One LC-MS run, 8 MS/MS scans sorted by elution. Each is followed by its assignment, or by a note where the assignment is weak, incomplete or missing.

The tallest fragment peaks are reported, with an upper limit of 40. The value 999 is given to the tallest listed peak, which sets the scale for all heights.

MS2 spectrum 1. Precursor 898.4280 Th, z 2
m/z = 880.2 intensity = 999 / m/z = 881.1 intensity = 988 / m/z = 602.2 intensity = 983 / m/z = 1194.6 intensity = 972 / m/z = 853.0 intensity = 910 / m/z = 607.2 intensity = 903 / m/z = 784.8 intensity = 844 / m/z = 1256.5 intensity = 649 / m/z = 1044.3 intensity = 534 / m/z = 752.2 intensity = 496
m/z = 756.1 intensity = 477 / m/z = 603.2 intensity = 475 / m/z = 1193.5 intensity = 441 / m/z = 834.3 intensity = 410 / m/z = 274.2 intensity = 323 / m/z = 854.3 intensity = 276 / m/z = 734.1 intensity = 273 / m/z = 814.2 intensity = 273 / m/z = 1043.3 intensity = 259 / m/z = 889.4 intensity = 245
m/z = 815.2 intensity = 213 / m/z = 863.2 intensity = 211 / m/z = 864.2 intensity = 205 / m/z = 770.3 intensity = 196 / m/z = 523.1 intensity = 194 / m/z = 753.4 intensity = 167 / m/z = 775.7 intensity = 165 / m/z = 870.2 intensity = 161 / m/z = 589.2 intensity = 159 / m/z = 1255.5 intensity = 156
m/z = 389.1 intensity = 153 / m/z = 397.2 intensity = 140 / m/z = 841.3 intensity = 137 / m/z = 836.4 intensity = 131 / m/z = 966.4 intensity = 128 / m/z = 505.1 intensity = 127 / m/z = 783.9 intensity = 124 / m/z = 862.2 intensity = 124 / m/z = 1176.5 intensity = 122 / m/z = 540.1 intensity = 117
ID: NLGPGTPDTKPDPDENK picked at isotope +1
Confidence: good
Formula: C75H119N21O30 | Theoretical neutral mass: 1793.8432 Da | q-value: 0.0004
Fragment annotation:
m/z = 880.2 intensity = 999 assignment = ? / m/z = 881.1 intensity = 988 assignment = ? / m/z = 602.2 intensity = 983 assignment = y_5 / m/z = 1194.6 intensity = 972 assignment = ? / m/z = 853.0 intensity = 910 assignment = ? / m/z = 607.2 intensity = 903 assignment = ? / m/z = 784.8 intensity = 844 assignment = y_15++ / m/z = 1256.5 intensity = 649 assignment = ? / m/z = 1044.3 intensity = 534 assignment = ? / m/z = 752.2 intensity = 496 assignment = b_8
m/z = 756.1 intensity = 477 assignment = y_14++ / m/z = 603.2 intensity = 475 assignment = y_5 isotope / m/z = 1193.5 intensity = 441 assignment = b_12 / m/z = 834.3 intensity = 410 assignment = ? / m/z = 274.2 intensity = 323 assignment = ? / m/z = 854.3 intensity = 276 assignment = ? / m/z = 734.1 intensity = 273 assignment = ? / m/z = 814.2 intensity = 273 assignment = y_7 / m/z = 1043.3 intensity = 259 assignment = y_9 / m/z = 889.4 intensity = 245 assignment = ?
m/z = 815.2 intensity = 213 assignment = ? / m/z = 863.2 intensity = 211 assignment = ? / m/z = 864.2 intensity = 205 assignment = ? / m/z = 770.3 intensity = 196 assignment = ? / m/z = 523.1 intensity = 194 assignment = b_6-NH3 / m/z = 753.4 intensity = 167 assignment = b_8 isotope / m/z = 775.7 intensity = 165 assignment = ? / m/z = 870.2 intensity = 161 assignment = ? / m/z = 589.2 intensity = 159 assignment = ? / m/z = 1255.5 intensity = 156 assignment = y_11
m/z = 389.1 intensity = 153 assignment = ? / m/z = 397.2 intensity = 140 assignment = ? / m/z = 841.3 intensity = 137 assignment = ? / m/z = 836.4 intensity = 131 assignment = ? / m/z = 966.4 intensity = 128 assignment = ? / m/z = 505.1 intensity = 127 assignment = y_4 / m/z = 783.9 intensity = 124 assignment = ? / m/z = 862.2 intensity = 124 assignment = ? / m/z = 1176.5 intensity = 122 assignment = b_12-NH3 / m/z = 540.1 intensity = 117 assignment = b_6

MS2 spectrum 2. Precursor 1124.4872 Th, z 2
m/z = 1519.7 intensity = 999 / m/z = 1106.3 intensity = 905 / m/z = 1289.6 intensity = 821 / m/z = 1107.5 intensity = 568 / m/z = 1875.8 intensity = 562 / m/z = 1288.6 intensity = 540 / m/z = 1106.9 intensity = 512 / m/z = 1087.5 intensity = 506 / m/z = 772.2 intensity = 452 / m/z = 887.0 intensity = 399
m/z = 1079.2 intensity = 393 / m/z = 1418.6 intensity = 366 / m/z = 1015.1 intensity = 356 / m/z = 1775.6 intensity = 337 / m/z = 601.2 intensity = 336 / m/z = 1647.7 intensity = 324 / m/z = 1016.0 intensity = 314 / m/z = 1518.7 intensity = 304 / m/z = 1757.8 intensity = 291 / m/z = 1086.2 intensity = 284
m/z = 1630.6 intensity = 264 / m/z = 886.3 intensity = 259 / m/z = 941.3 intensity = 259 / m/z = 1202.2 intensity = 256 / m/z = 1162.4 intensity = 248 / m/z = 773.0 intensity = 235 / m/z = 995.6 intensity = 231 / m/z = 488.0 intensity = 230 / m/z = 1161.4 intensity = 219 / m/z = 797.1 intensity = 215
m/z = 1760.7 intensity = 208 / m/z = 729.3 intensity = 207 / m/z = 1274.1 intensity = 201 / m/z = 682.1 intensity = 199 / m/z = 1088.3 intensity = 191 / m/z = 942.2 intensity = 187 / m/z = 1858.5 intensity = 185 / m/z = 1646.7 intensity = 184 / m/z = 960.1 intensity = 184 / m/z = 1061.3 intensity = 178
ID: GGSAAEQQTESDAEN(deam)GNLDEPK
Confidence: good
Other contenders: GGSAAEQQTESDAENGN(deam)LDEPK, speculative
Formula: C88H138N26O43 | Theoretical neutral mass: 2246.9411 Da
Fragment annotation (best match):
m/z = 1519.7 intensity = 999 assignment = y_14 / m/z = 1106.3 intensity = 905 assignment = ? / m/z = 1289.6 intensity = 821 assignment = y_12 / m/z = 1107.5 intensity = 568 assignment = ? / m/z = 1875.8 intensity = 562 assignment = b_19 / m/z = 1288.6 intensity = 540 assignment = ? / m/z = 1106.9 intensity = 512 assignment = ? / m/z = 1087.5 intensity = 506 assignment = y_10 / m/z = 772.2 intensity = 452 assignment = y_7 / m/z = 887.0 intensity = 399 assignment = ?
m/z = 1079.2 intensity = 393 assignment = ? / m/z = 1418.6 intensity = 366 assignment = y_13 / m/z = 1015.1 intensity = 356 assignment = ? / m/z = 1775.6 intensity = 337 assignment = y_16 / m/z = 601.2 intensity = 336 assignment = y_5 or b_7 / m/z = 1647.7 intensity = 324 assignment = y_15 / m/z = 1016.0 intensity = 314 assignment = ? / m/z = 1518.7 intensity = 304 assignment = ? / m/z = 1757.8 intensity = 291 assignment = y_16-H2O / m/z = 1086.2 intensity = 284 assignment = ?
m/z = 1630.6 intensity = 264 assignment = b_17-NH3 or y_15-NH3 / m/z = 886.3 intensity = 259 assignment = ? / m/z = 941.3 intensity = 259 assignment = b_10-H2O / m/z = 1202.2 intensity = 256 assignment = y_11 / m/z = 1162.4 intensity = 248 assignment = ? / m/z = 773.0 intensity = 235 assignment = y_7 isotope / m/z = 995.6 intensity = 231 assignment = ? / m/z = 488.0 intensity = 230 assignment = y_4 / m/z = 1161.4 intensity = 219 assignment = b_12 / m/z = 797.1 intensity = 215 assignment = ?
m/z = 1760.7 intensity = 208 assignment = b_18 / m/z = 729.3 intensity = 207 assignment = b_8 / m/z = 1274.1 intensity = 201 assignment = ? / m/z = 682.1 intensity = 199 assignment = ? / m/z = 1088.3 intensity = 191 assignment = y_10 isotope / m/z = 942.2 intensity = 187 assignment = b_10-H2O isotope / m/z = 1858.5 intensity = 185 assignment = b_19-NH3 / m/z = 1646.7 intensity = 184 assignment = ? / m/z = 960.1 intensity = 184 assignment = ? / m/z = 1061.3 intensity = 178 assignment = ?

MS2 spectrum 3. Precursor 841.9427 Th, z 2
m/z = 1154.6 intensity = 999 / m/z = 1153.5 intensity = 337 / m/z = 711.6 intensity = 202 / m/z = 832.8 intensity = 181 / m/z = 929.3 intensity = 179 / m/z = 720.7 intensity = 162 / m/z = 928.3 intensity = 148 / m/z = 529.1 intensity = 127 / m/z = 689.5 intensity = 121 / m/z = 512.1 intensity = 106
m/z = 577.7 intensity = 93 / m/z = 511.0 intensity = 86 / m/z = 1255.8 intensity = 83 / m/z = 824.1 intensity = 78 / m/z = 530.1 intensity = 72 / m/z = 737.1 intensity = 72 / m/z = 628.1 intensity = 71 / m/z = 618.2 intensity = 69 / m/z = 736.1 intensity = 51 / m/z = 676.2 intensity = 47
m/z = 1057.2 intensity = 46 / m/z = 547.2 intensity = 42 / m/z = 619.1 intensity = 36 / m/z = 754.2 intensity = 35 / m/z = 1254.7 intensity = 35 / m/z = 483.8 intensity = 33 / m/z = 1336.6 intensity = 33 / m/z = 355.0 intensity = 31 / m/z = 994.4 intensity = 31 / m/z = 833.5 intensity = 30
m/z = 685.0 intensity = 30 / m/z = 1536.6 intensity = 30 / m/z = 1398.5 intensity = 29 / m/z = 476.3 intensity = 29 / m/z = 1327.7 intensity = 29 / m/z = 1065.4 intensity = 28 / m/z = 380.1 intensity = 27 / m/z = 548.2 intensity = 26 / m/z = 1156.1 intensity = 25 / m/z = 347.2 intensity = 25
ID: LEANTPQPAAAAAETVK picked at isotope +1
Confidence: good
Other contenders: LEANTPQ(deam)PAAAAAETVK, speculative
The extra dalton could be deamidation or an isotope peak.
Formula: C72H120N20O26 | Theoretical neutral mass: 1680.8683 Da | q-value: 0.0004
Fragment annotation (best match):
m/z = 1154.6 intensity = 999 assignment = ? / m/z = 1153.5 intensity = 337 assignment = y_12 / m/z = 711.6 intensity = 202 assignment = y_15-H2O++ or y_15-NH3++ / m/z = 832.8 intensity = 181 assignment = ? / m/z = 929.3 intensity = 179 assignment = ? / m/z = 720.7 intensity = 162 assignment = y_15++ / m/z = 928.3 intensity = 148 assignment = y_10 / m/z = 529.1 intensity = 127 assignment = b_5 / m/z = 689.5 intensity = 121 assignment = y_7 / m/z = 512.1 intensity = 106 assignment = b_5-NH3
m/z = 577.7 intensity = 93 assignment = y_12++ / m/z = 511.0 intensity = 86 assignment = b_5-H2O / m/z = 1255.8 intensity = 83 assignment = ? / m/z = 824.1 intensity = 78 assignment = ? / m/z = 530.1 intensity = 72 assignment = ? / m/z = 737.1 intensity = 72 assignment = b_7-NH3 / m/z = 628.1 intensity = 71 assignment = ? / m/z = 618.2 intensity = 69 assignment = y_6 / m/z = 736.1 intensity = 51 assignment = b_7-H2O / m/z = 676.2 intensity = 47 assignment = ?
m/z = 1057.2 intensity = 46 assignment = ? / m/z = 547.2 intensity = 42 assignment = y_5 / m/z = 619.1 intensity = 36 assignment = y_6 isotope / m/z = 754.2 intensity = 35 assignment = b_7 / m/z = 1254.7 intensity = 35 assignment = y_13 / m/z = 483.8 intensity = 33 assignment = ? / m/z = 1336.6 intensity = 33 assignment = ? / m/z = 355.0 intensity = 31 assignment = ? / m/z = 994.4 intensity = 31 assignment = ? / m/z = 833.5 intensity = 30 assignment = ?
m/z = 685.0 intensity = 30 assignment = y_14++ / m/z = 1536.6 intensity = 30 assignment = ? / m/z = 1398.5 intensity = 29 assignment = ? / m/z = 476.3 intensity = 29 assignment = y_4 / m/z = 1327.7 intensity = 29 assignment = ? / m/z = 1065.4 intensity = 28 assignment = ? / m/z = 380.1 intensity = 27 assignment = ? / m/z = 548.2 intensity = 26 assignment = ? / m/z = 1156.1 intensity = 25 assignment = ? / m/z = 347.2 intensity = 25 assignment = y_3

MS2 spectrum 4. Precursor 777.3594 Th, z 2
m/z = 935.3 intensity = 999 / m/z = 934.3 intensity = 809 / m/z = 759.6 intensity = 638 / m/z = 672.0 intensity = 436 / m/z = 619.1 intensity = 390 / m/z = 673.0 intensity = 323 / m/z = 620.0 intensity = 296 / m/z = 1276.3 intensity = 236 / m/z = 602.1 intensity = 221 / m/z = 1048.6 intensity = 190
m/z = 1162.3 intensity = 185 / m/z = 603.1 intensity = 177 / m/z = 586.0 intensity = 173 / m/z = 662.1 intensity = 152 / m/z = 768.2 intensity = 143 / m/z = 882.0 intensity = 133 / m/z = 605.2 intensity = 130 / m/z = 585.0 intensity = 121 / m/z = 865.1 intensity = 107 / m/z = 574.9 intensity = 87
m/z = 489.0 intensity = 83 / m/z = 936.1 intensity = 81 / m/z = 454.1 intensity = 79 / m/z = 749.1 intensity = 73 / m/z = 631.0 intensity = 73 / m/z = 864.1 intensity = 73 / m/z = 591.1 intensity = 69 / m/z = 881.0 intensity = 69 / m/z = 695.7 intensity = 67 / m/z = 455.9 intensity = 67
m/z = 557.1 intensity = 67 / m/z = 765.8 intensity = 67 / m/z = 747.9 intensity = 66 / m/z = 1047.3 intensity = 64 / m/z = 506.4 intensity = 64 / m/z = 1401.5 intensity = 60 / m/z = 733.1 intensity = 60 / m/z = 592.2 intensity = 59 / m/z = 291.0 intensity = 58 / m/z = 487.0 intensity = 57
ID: YNNNIYVSMYGSK picked at isotope +1
Confidence: firm
Formula: C69H101N17O22S | Theoretical neutral mass: 1551.7028 Da | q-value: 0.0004
Fragment annotation:
m/z = 935.3 intensity = 999 assignment = ? / m/z = 934.3 intensity = 809 assignment = y_8 / m/z = 759.6 intensity = 638 assignment = ? / m/z = 672.0 intensity = 436 assignment = y_6 / m/z = 619.1 intensity = 390 assignment = b_5 / m/z = 673.0 intensity = 323 assignment = ? / m/z = 620.0 intensity = 296 assignment = ? / m/z = 1276.3 intensity = 236 assignment = ? / m/z = 602.1 intensity = 221 assignment = b_5-NH3 / m/z = 1048.6 intensity = 190 assignment = ?
m/z = 1162.3 intensity = 185 assignment = ? / m/z = 603.1 intensity = 177 assignment = ? / m/z = 586.0 intensity = 173 assignment = ? / m/z = 662.1 intensity = 152 assignment = ? / m/z = 768.2 intensity = 143 assignment = ? / m/z = 882.0 intensity = 133 assignment = ? / m/z = 605.2 intensity = 130 assignment = ? / m/z = 585.0 intensity = 121 assignment = y_5 / m/z = 865.1 intensity = 107 assignment = ? / m/z = 574.9 intensity = 87 assignment = ?
m/z = 489.0 intensity = 83 assignment = b_4-NH3 / m/z = 936.1 intensity = 81 assignment = ? / m/z = 454.1 intensity = 79 assignment = y_4 / m/z = 749.1 intensity = 73 assignment = ? / m/z = 631.0 intensity = 73 assignment = ? / m/z = 864.1 intensity = 73 assignment = b_7-NH3 / m/z = 591.1 intensity = 69 assignment = a_5 / m/z = 881.0 intensity = 69 assignment = b_7 / m/z = 695.7 intensity = 67 assignment = ? / m/z = 455.9 intensity = 67 assignment = ?
m/z = 557.1 intensity = 67 assignment = ? / m/z = 765.8 intensity = 67 assignment = ? / m/z = 747.9 intensity = 66 assignment = ? / m/z = 1047.3 intensity = 64 assignment = y_9 / m/z = 506.4 intensity = 64 assignment = ? / m/z = 1401.5 intensity = 60 assignment = ? / m/z = 733.1 intensity = 60 assignment = ? / m/z = 592.2 intensity = 59 assignment = ? / m/z = 291.0 intensity = 58 assignment = y_3 / m/z = 487.0 intensity = 57 assignment = ?

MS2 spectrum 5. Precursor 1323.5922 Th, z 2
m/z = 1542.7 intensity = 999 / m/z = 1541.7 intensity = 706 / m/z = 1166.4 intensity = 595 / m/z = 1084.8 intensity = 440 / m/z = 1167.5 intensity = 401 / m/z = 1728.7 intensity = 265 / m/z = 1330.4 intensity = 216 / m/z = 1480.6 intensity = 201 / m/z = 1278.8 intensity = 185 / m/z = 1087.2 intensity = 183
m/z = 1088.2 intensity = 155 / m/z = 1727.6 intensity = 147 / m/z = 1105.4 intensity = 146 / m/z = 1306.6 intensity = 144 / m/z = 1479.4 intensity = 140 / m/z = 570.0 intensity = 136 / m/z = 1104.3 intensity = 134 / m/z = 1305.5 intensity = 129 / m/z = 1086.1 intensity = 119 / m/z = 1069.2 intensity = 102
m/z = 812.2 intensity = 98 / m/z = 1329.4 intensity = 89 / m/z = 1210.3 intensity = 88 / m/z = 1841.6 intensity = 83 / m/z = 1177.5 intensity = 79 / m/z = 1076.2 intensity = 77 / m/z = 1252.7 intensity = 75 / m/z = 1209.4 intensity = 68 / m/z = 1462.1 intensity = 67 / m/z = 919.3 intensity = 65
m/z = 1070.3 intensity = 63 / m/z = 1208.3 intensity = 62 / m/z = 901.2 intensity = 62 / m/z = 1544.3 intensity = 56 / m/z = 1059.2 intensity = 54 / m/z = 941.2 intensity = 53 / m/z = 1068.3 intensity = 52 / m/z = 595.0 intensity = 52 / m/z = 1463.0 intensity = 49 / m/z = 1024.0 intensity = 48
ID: INSYPDDLGEPDYPGAENQPNSPR picked at isotope +1
Confidence: good
Formula: C113H165N31O43 | Theoretical neutral mass: 2644.1678 Da | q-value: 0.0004
Fragment annotation:
m/z = 1542.7 intensity = 999 assignment = ? / m/z = 1541.7 intensity = 706 assignment = y_14 / m/z = 1166.4 intensity = 595 assignment = y_11 / m/z = 1084.8 intensity = 440 assignment = y_20++ / m/z = 1167.5 intensity = 401 assignment = y_11 isotope / m/z = 1728.7 intensity = 265 assignment = ? / m/z = 1330.4 intensity = 216 assignment = ? / m/z = 1480.6 intensity = 201 assignment = ? / m/z = 1278.8 intensity = 185 assignment = ? / m/z = 1087.2 intensity = 183 assignment = b_10-NH3
m/z = 1088.2 intensity = 155 assignment = b_10-NH3 isotope / m/z = 1727.6 intensity = 147 assignment = y_16 / m/z = 1105.4 intensity = 146 assignment = ? / m/z = 1306.6 intensity = 144 assignment = ? / m/z = 1479.4 intensity = 140 assignment = b_13 / m/z = 570.0 intensity = 136 assignment = y_5 / m/z = 1104.3 intensity = 134 assignment = b_10 / m/z = 1305.5 intensity = 129 assignment = ? / m/z = 1086.1 intensity = 119 assignment = ? / m/z = 1069.2 intensity = 102 assignment = y_10
m/z = 812.2 intensity = 98 assignment = y_7 / m/z = 1329.4 intensity = 89 assignment = y_12 / m/z = 1210.3 intensity = 88 assignment = ? / m/z = 1841.6 intensity = 83 assignment = ? / m/z = 1177.5 intensity = 79 assignment = ? / m/z = 1076.2 intensity = 77 assignment = ? / m/z = 1252.7 intensity = 75 assignment = ? / m/z = 1209.4 intensity = 68 assignment = y_22++ / m/z = 1462.1 intensity = 67 assignment = ? / m/z = 919.3 intensity = 65 assignment = ?
m/z = 1070.3 intensity = 63 assignment = y_10 isotope / m/z = 1208.3 intensity = 62 assignment = ? / m/z = 901.2 intensity = 62 assignment = b_8-NH3 / m/z = 1544.3 intensity = 56 assignment = ? / m/z = 1059.2 intensity = 54 assignment = ? / m/z = 941.2 intensity = 53 assignment = y_8 / m/z = 1068.3 intensity = 52 assignment = ? / m/z = 595.0 intensity = 52 assignment = ? / m/z = 1463.0 intensity = 49 assignment = ? / m/z = 1024.0 intensity = 48 assignment = ?

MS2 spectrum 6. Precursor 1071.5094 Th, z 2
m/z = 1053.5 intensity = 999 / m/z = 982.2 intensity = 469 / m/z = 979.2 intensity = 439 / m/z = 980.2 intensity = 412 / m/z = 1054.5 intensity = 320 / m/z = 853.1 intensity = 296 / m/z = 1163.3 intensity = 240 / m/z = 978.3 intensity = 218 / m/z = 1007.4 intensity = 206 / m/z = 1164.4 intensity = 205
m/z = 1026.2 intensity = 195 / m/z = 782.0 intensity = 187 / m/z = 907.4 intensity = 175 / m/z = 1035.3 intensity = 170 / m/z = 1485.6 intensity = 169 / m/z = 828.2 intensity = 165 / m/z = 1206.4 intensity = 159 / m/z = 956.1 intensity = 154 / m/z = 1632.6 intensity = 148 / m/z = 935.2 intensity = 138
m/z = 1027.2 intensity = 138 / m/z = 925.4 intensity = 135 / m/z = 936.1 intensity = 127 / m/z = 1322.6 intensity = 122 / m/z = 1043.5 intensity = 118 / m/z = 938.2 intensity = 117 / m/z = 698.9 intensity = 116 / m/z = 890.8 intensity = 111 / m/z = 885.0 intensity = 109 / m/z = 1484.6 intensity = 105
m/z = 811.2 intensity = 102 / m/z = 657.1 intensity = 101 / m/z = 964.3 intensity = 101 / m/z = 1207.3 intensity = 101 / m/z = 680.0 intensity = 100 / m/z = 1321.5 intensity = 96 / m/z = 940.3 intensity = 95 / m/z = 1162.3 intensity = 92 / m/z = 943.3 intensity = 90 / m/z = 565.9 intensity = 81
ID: LASTHFYDN(deam)LPTTGNEFGR picked at isotope +1
Confidence: speculative
Other contenders: LASTHFYDNLPTTGN(deam)EFGR picked at isotope +1, speculative
Fragment annotation (best match):
m/z = 1053.5 intensity = 999 assignment = ? / m/z = 982.2 intensity = 469 assignment = ? / m/z = 979.2 intensity = 439 assignment = y_17++ / m/z = 980.2 intensity = 412 assignment = ? / m/z = 1054.5 intensity = 320 assignment = ? / m/z = 853.1 intensity = 296 assignment = ? / m/z = 1163.3 intensity = 240 assignment = b_10 / m/z = 978.3 intensity = 218 assignment = y_9 / m/z = 1007.4 intensity = 206 assignment = ? / m/z = 1164.4 intensity = 205 assignment = b_10 isotope
m/z = 1026.2 intensity = 195 assignment = ? / m/z = 782.0 intensity = 187 assignment = ? / m/z = 907.4 intensity = 175 assignment = a_8 / m/z = 1035.3 intensity = 170 assignment = ? / m/z = 1485.6 intensity = 169 assignment = ? / m/z = 828.2 intensity = 165 assignment = ? / m/z = 1206.4 intensity = 159 assignment = y_11 / m/z = 956.1 intensity = 154 assignment = ? / m/z = 1632.6 intensity = 148 assignment = ? / m/z = 935.2 intensity = 138 assignment = b_8
m/z = 1027.2 intensity = 138 assignment = ? / m/z = 925.4 intensity = 135 assignment = ? / m/z = 936.1 intensity = 127 assignment = ? / m/z = 1322.6 intensity = 122 assignment = ? / m/z = 1043.5 intensity = 118 assignment = ? / m/z = 938.2 intensity = 117 assignment = ? / m/z = 698.9 intensity = 116 assignment = ? / m/z = 890.8 intensity = 111 assignment = ? / m/z = 885.0 intensity = 109 assignment = y_15++ / m/z = 1484.6 intensity = 105 assignment = y_13
m/z = 811.2 intensity = 102 assignment = ? / m/z = 657.1 intensity = 101 assignment = b_6 / m/z = 964.3 intensity = 101 assignment = ? / m/z = 1207.3 intensity = 101 assignment = y_11 isotope / m/z = 680.0 intensity = 100 assignment = ? / m/z = 1321.5 intensity = 96 assignment = y_12 / m/z = 940.3 intensity = 95 assignment = ? / m/z = 1162.3 intensity = 92 assignment = ? / m/z = 943.3 intensity = 90 assignment = ? / m/z = 565.9 intensity = 81 assignment = ?

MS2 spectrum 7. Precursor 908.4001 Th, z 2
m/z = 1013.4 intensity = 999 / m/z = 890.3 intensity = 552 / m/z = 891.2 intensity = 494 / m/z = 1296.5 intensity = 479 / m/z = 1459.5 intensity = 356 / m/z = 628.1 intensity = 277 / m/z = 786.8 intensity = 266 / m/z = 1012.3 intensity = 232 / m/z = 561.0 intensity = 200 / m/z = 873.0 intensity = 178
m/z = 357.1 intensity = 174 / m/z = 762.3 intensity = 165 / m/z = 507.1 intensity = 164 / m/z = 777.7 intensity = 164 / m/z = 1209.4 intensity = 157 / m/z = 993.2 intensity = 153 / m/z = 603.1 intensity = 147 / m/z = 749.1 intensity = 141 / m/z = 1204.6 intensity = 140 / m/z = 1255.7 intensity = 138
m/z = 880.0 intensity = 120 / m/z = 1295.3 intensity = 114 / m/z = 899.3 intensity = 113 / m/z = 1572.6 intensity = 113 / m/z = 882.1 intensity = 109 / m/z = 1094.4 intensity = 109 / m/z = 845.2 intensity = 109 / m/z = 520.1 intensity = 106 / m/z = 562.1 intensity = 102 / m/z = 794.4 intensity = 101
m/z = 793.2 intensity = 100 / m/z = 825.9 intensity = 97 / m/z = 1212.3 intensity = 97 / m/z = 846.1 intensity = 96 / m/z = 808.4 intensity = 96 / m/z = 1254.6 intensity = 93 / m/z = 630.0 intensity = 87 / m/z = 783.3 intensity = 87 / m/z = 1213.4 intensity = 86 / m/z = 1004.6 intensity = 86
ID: NELYSDTFN(deam)QC(nem)LDK
Confidence: speculative
Other contenders: NELYSDTFNQ(deam)C(nem)LDK, speculative
Fragment annotation (best match):
m/z = 1013.4 intensity = 999 assignment = ? / m/z = 890.3 intensity = 552 assignment = ? / m/z = 891.2 intensity = 494 assignment = ? / m/z = 1296.5 intensity = 479 assignment = y_10 / m/z = 1459.5 intensity = 356 assignment = y_11 / m/z = 628.1 intensity = 277 assignment = ? / m/z = 786.8 intensity = 266 assignment = y_12++ / m/z = 1012.3 intensity = 232 assignment = ? / m/z = 561.0 intensity = 200 assignment = ? / m/z = 873.0 intensity = 178 assignment = ?
m/z = 357.1 intensity = 174 assignment = b_3 / m/z = 762.3 intensity = 165 assignment = ? / m/z = 507.1 intensity = 164 assignment = ? / m/z = 777.7 intensity = 164 assignment = ? / m/z = 1209.4 intensity = 157 assignment = y_9 / m/z = 993.2 intensity = 153 assignment = y_7 / m/z = 603.1 intensity = 147 assignment = y_4 / m/z = 749.1 intensity = 141 assignment = ? / m/z = 1204.6 intensity = 140 assignment = ? / m/z = 1255.7 intensity = 138 assignment = ?
m/z = 880.0 intensity = 120 assignment = ? / m/z = 1295.3 intensity = 114 assignment = ? / m/z = 899.3 intensity = 113 assignment = prec-H2O++ / m/z = 1572.6 intensity = 113 assignment = y_12 / m/z = 882.1 intensity = 109 assignment = ? / m/z = 1094.4 intensity = 109 assignment = y_8 / m/z = 845.2 intensity = 109 assignment = ? / m/z = 520.1 intensity = 106 assignment = b_4 / m/z = 562.1 intensity = 102 assignment = ? / m/z = 794.4 intensity = 101 assignment = ?
m/z = 793.2 intensity = 100 assignment = ? / m/z = 825.9 intensity = 97 assignment = ? / m/z = 1212.3 intensity = 97 assignment = ? / m/z = 846.1 intensity = 96 assignment = ? / m/z = 808.4 intensity = 96 assignment = ? / m/z = 1254.6 intensity = 93 assignment = ? / m/z = 630.0 intensity = 87 assignment = ? / m/z = 783.3 intensity = 87 assignment = ? / m/z = 1213.4 intensity = 86 assignment = ? / m/z = 1004.6 intensity = 86 assignment = ?

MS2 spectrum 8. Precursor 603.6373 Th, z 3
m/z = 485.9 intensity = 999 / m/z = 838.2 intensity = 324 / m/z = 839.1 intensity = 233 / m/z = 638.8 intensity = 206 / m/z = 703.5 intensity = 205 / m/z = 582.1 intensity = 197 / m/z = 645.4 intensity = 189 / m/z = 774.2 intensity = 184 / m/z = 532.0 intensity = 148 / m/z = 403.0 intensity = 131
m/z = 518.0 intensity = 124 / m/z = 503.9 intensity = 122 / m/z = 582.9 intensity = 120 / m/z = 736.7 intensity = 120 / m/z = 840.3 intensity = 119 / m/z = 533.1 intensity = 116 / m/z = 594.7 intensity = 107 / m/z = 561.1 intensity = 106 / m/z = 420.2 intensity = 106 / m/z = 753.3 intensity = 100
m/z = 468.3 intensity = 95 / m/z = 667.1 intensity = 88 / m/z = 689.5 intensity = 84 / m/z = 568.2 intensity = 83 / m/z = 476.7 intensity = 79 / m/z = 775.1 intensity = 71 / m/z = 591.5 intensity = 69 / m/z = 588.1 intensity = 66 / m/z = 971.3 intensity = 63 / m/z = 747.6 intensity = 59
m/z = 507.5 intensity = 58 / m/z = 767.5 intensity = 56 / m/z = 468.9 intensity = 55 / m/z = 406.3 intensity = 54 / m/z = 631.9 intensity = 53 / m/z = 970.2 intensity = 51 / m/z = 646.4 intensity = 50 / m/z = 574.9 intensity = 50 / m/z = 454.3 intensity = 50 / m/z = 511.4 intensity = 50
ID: AGWDTHGLPVELEVER picked at isotope +1
Confidence: firm
Formula: C80H122N22O26 | Theoretical neutral mass: 1806.8901 Da | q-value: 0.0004
Fragment annotation:
m/z = 485.9 intensity = 999 assignment = y_8++ / m/z = 838.2 intensity = 324 assignment = b_8 / m/z = 839.1 intensity = 233 assignment = ? / m/z = 638.8 intensity = 206 assignment = b_12++ / m/z = 703.5 intensity = 205 assignment = b_13++ / m/z = 582.1 intensity = 197 assignment = b_11++ / m/z = 645.4 intensity = 189 assignment = ? / m/z = 774.2 intensity = 184 assignment = y_6 / m/z = 532.0 intensity = 148 assignment = y_4 / m/z = 403.0 intensity = 131 assignment = y_3
m/z = 518.0 intensity = 124 assignment = b_10++ / m/z = 503.9 intensity = 122 assignment = ? / m/z = 582.9 intensity = 120 assignment = ? / m/z = 736.7 intensity = 120 assignment = ? / m/z = 840.3 intensity = 119 assignment = ? / m/z = 533.1 intensity = 116 assignment = ? / m/z = 594.7 intensity = 107 assignment = ? / m/z = 561.1 intensity = 106 assignment = ? / m/z = 420.2 intensity = 106 assignment = ? / m/z = 753.3 intensity = 100 assignment = b_14++
m/z = 468.3 intensity = 95 assignment = b_9++ / m/z = 667.1 intensity = 88 assignment = ? / m/z = 689.5 intensity = 84 assignment = ? / m/z = 568.2 intensity = 83 assignment = ? / m/z = 476.7 intensity = 79 assignment = y_8-H2O++ / m/z = 775.1 intensity = 71 assignment = y_6 isotope / m/z = 591.5 intensity = 69 assignment = ? / m/z = 588.1 intensity = 66 assignment = ? / m/z = 971.3 intensity = 63 assignment = ? / m/z = 747.6 intensity = 59 assignment = ?
m/z = 507.5 intensity = 58 assignment = ? / m/z = 767.5 intensity = 56 assignment = ? / m/z = 468.9 intensity = 55 assignment = ? / m/z = 406.3 intensity = 54 assignment = ? / m/z = 631.9 intensity = 53 assignment = ? / m/z = 970.2 intensity = 51 assignment = y_8 / m/z = 646.4 intensity = 50 assignment = ? / m/z = 574.9 intensity = 50 assignment = ? / m/z = 454.3 intensity = 50 assignment = ? / m/z = 511.4 intensity = 50 assignment = ?

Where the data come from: Digestion of the proteins employed trypsin. The spectra come from Orbitrap Fusion Lumos, and fragmentation was by CID. Expect fragment mass errors of up to 0.5 m/z.